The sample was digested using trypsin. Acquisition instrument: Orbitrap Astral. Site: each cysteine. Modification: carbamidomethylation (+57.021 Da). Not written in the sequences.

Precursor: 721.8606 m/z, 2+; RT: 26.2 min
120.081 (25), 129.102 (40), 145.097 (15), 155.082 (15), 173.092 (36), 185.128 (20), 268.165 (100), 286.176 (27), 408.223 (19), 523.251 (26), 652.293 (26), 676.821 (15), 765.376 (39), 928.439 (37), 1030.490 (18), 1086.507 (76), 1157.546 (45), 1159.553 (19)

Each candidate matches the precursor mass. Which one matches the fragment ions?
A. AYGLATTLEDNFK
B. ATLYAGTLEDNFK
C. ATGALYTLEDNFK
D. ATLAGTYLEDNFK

D, ATLAGTYLEDNFK.

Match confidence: 0.99
Peak assignments: 408.223 (y3 +NFK), 523.251 (y4 +D), 652.293 (y5 +E), 765.376 (y6 +L), 928.439 (y7 +Y), 1086.507 (y9 +GT), 1157.546 (y10 +A), 173.092 (b2 +AT), 286.176 (b3 +L), 129.102 (y1-18), 155.082 (b2-18), 268.165 (b3-18), 145.097 (a2), 185.128 (internal-LA), 120.081 (imm F)